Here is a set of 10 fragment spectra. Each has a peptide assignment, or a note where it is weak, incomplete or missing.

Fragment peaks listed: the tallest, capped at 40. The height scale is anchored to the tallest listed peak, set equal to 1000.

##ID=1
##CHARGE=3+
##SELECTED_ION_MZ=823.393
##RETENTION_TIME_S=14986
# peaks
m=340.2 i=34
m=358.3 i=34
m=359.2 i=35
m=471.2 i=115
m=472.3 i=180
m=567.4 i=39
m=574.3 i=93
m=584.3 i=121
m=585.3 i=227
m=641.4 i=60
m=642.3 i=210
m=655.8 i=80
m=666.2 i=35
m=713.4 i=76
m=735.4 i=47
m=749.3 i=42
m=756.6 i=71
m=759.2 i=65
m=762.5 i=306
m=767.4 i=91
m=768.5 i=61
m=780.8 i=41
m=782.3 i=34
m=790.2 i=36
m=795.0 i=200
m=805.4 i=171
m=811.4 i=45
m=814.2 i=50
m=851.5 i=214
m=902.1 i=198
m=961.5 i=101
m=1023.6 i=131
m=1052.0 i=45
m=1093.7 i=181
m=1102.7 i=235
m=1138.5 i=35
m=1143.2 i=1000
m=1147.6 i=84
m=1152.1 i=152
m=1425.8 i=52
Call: (tmt)-LIDNFEGEYDYITNEGTVF (fairly high, 90%)
Monoisotopic mass: 2467.1634 Da | Peptide ends: one end was not made by the enzyme
Annotation:
574.3 b8^2
655.8 b9^2
666.2 y6
713.4 b10^2
749.3 y7-18
767.4 y7
795.0 b11^2
851.5 b12^2
902.1 b13^2
961.5 b6
1023.6 b15^2
1052.0 b16^2
1093.7 b17-18^2
1102.7 b17^2
1143.2 b18-18^2
1147.6 b8
1152.1 b18^2
1425.8 b10

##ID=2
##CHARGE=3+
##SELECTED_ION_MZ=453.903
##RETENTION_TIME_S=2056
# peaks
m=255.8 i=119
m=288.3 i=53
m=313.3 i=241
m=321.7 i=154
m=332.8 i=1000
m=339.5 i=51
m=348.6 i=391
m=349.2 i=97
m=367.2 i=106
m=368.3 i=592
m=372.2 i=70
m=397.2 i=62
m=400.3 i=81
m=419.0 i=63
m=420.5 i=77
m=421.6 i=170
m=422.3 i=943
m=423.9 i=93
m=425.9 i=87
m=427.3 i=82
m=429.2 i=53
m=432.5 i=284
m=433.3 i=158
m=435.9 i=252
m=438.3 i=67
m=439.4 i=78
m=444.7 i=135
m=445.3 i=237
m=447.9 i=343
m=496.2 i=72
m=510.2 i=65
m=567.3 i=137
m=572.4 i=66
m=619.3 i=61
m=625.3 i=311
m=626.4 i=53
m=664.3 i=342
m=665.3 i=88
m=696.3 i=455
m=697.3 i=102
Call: (tmt)-HEEAPGHRPT (high, 99%)
Monoisotopic mass: 1358.6894 Da | Peptide ends: one end was not made by the enzyme
Annotation:
255.8 y4^2
313.3 b3^2
332.8 y6^2
348.6 b4^2
367.2 b1
368.3 y7^2
397.2 b5^2
423.9 y8-18^2
425.9 b6^2
447.9 p-18^3
496.2 b2
510.2 y4
567.3 y5
572.4 b8^2
625.3 b3
626.4 b3 isotope
664.3 y6
665.3 y6 isotope
696.3 b4
697.3 b4 isotope

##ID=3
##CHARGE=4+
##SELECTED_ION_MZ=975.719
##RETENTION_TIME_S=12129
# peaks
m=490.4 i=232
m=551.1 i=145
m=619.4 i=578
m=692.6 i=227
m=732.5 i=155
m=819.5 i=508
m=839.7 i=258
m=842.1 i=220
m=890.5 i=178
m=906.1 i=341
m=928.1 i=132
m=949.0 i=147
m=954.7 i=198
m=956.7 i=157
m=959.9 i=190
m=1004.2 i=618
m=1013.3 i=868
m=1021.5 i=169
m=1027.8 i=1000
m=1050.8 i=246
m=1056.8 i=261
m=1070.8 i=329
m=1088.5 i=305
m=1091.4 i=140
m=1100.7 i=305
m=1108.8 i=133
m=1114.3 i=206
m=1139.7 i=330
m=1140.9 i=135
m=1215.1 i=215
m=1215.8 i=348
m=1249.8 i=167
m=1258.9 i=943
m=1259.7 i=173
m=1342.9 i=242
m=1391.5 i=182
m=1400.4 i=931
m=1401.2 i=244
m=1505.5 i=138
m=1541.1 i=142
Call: (tmt)-SDFFGPSQEHSAYQTIDSSDSPADPLASLENK(tmt) picked at isotope +1 (fairly high, 85%)
Monoisotopic mass: 3897.8587 Da
Annotation:
490.4 y2
551.1 y8^2
619.4 y3
692.6 y11^2
732.5 y4
819.5 y5
842.1 b13^2
890.5 y6
906.1 b14^2
956.7 b15^2
1004.2 b16-18^2
1013.3 b16^2
1070.8 b17^2
1100.7 y8
1114.3 b18^2
1215.1 b20^2
1215.8 y9
1258.9 b21^2
1342.9 b23^2
1400.4 b24^2
1505.5 b26^2
1541.1 b27^2

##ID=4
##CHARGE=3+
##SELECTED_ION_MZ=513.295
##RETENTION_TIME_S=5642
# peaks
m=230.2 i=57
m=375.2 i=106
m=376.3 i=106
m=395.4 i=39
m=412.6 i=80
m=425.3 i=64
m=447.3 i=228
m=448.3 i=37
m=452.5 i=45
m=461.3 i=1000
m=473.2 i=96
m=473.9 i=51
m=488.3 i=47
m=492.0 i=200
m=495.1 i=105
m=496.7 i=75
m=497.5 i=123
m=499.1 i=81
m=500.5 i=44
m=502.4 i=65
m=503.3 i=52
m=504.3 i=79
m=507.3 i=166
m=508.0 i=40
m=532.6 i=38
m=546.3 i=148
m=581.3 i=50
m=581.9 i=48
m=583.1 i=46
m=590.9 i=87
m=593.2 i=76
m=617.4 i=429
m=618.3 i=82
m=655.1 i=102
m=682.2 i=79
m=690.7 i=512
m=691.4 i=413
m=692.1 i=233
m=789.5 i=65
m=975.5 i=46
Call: (tmt)-FSERGDAVAK(tmt) (high, 99%)
Monoisotopic mass: 1536.8666 Da | Peptide ends: one end was not made by the enzyme
Annotation:
375.2 b4^2
376.3 y1
447.3 y2
448.3 y2 isotope
461.3 b6^2
473.2 y7^2
496.7 b7^2
507.3 p-18^3
546.3 y3
581.3 y9^2
593.2 b3
617.4 y4
618.3 y4 isotope
789.5 y6
975.5 b7-17

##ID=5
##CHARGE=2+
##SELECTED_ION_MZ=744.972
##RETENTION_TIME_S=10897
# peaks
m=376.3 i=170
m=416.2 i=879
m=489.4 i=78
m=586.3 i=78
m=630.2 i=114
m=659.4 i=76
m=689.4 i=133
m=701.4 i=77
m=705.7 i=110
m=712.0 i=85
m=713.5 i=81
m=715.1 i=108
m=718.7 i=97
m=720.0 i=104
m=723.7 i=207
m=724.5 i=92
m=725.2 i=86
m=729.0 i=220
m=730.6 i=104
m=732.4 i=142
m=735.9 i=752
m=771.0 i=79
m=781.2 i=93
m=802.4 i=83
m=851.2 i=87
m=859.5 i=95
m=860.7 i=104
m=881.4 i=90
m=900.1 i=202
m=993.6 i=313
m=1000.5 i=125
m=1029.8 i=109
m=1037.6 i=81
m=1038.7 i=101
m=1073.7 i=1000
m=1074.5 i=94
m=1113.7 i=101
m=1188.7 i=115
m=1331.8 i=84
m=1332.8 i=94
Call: (tmt)-AN(deam)TIGISLIK(tmt) (high, 99%)
Monoisotopic mass: 1487.9329 Da
Annotation:
376.3 y1
416.2 b2
489.4 y2
630.2 b4
659.4 a5
689.4 y4
735.9 p-18^2
859.5 y6
1000.5 b8
1073.7 y8
1074.5 y8 isotope
1113.7 b9
1188.7 y9

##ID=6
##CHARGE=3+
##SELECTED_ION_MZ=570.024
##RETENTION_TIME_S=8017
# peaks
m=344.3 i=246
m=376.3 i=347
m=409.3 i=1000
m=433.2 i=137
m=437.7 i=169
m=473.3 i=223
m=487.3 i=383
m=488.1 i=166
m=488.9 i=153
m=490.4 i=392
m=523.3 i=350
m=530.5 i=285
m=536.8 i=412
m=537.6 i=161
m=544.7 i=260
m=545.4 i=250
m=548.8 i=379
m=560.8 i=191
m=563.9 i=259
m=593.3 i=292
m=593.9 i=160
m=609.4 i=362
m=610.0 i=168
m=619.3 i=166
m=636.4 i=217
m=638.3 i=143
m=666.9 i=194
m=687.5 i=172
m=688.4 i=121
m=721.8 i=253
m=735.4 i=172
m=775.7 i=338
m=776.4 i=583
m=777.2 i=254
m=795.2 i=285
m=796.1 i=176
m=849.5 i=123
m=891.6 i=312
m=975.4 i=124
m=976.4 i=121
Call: (tmt)-DK(tmt)DGVVLFK(tmt) (high, 99%)
Monoisotopic mass: 1707.0539 Da | Peptide ends: one end was not made by the enzyme
Annotation:
376.3 y1
409.3 b3^2
487.3 b5^2
523.3 y2
536.8 b6^2
593.3 b7^2
619.3 y3-17
636.4 y3
666.9 b8^2
735.4 y4
891.6 y6

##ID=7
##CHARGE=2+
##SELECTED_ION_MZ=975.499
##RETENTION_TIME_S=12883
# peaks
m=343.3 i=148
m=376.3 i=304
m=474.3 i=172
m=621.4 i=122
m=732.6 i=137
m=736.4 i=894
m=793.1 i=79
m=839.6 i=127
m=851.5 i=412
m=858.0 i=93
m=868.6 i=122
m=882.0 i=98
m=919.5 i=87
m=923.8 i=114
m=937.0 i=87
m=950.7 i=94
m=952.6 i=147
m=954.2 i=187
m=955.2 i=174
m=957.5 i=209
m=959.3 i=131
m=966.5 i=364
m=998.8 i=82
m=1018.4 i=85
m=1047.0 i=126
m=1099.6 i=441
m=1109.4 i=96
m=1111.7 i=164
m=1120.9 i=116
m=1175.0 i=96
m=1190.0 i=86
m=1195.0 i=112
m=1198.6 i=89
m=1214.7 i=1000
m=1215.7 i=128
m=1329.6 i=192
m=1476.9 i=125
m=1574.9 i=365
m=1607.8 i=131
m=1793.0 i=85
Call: (tmt)-LMFN(deam)DFLSSSSDK(tmt) (high, 99%)
Monoisotopic mass: 1948.9858 Da
Annotation:
343.3 b1
376.3 y1
474.3 b2
621.4 b3
736.4 b4
839.6 y6
851.5 b5
952.6 y7
966.5 p-18^2
1099.6 y8
1111.7 b7
1198.6 b8
1214.7 y9
1215.7 y9 isotope
1329.6 y10
1476.9 y11
1574.9 b12
1607.8 y12

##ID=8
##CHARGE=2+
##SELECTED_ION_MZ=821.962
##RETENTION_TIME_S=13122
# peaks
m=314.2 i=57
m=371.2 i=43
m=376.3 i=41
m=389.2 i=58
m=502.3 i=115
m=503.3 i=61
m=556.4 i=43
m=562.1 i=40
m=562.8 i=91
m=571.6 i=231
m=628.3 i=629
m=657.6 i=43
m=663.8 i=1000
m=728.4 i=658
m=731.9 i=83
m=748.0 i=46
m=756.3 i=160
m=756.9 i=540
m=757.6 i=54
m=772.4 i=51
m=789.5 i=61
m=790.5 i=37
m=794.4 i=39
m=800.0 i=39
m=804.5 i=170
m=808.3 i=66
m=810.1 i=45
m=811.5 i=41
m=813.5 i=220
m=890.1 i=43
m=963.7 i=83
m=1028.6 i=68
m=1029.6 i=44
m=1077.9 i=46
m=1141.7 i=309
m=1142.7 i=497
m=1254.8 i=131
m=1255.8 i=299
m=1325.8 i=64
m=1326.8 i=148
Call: (tmt)-IGGVQQDTILAEGL (fairly high, 90%)
Monoisotopic mass: 1641.9140 Da | Peptide ends: one end was not made by the enzyme
Annotation:
371.2 y4-18
389.2 y4
502.3 y5
556.4 b4
794.4 b6-18
1028.6 b8
1029.6 b8 isotope
1141.7 b9
1254.8 b10
1325.8 b11

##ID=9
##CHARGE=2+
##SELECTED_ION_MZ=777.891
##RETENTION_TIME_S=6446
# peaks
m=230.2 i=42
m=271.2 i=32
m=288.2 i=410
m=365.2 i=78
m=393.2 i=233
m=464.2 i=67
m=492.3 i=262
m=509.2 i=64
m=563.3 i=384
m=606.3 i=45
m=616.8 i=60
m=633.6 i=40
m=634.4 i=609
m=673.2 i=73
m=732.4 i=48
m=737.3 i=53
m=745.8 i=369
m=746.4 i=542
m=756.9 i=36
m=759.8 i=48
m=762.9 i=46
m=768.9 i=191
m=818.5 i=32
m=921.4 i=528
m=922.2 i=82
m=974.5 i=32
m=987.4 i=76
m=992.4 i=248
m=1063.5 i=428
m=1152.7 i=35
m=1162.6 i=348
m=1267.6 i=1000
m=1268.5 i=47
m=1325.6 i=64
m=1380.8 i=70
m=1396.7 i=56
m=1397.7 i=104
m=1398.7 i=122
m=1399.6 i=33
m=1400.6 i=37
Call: (tmt)-YVAAPSSSC(cam)DLR (high, 99%)
Monoisotopic mass: 1553.7711 Da | Peptide ends: one end was not made by the enzyme
Annotation:
271.2 y2-17
288.2 y2
365.2 a1
393.2 b1
464.2 a2
492.3 b2
563.3 y4 or b3
606.3 a4
634.4 b4
737.3 y6
768.9 p-18^2
818.5 b6
921.4 y8
992.4 y9
1063.5 y10
1152.7 b9
1162.6 y11
1267.6 b10
1268.5 b10 isotope
1380.8 b11

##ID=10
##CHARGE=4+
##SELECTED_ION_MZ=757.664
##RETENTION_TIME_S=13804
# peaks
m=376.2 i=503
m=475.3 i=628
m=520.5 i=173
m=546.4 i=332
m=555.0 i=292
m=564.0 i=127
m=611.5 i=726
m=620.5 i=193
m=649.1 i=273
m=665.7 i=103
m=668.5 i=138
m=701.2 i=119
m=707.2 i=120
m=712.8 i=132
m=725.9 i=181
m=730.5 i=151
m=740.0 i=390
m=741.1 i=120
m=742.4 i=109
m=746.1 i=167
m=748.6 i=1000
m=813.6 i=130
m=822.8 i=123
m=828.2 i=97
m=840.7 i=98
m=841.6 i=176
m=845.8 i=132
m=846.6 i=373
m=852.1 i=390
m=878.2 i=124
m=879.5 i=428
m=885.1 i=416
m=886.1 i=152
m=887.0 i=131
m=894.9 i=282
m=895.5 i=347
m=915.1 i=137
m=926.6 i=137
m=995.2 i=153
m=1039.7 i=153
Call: (tmt)-VLILGSGGLSIGQAGEFDYSGSQ(deam)AIK(tmt) picked at isotope +1 (medium, 80%); alternatively (tmt)-VLILGSGGLSIGQAGEFDYSGSQAIK(tmt) picked at isotope +2 (very low, 10%)
The extra dalton could be deamidation or an isotope peak.
Annotation (first sequence):
376.2 y1
668.5 b4
712.8 b13^2
748.6 b14^2
841.6 b16^2 or a7
894.9 y15^2
915.1 b17^2
926.6 b8
1039.7 b9

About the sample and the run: Origin (species): Rattus norvegicus. Rats were fed a choline-deficient L-amino acid-defined (CDAA) diet with cholesterol to induce NASH or a choline-supplemented (CSAA) control diet, and liver and plasma were profiled by TMT proteomics at 12 weeks to find fibrosis-predictive plasma biomarkers. Healthy and diseased animals were distributed equally across TMT plexes, and the results were integrated with liver RNA-Seq and histology. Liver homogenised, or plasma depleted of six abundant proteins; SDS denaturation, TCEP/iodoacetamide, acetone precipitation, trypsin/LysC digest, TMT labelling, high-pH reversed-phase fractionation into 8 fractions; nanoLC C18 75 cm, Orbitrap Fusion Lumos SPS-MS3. Recorded for this sample: strain: Han Wistar (RjHan:WI); time: 12 weeks on diet; diet: CDAA and CSAA animals mixed in one TMT plex. Proteolytic enzyme: trypsin. The mass spectrometer used was Orbitrap Fusion Lumos, with CID as the fragmentation method. Fragment masses are of low resolution, good to about 0.5 m/z.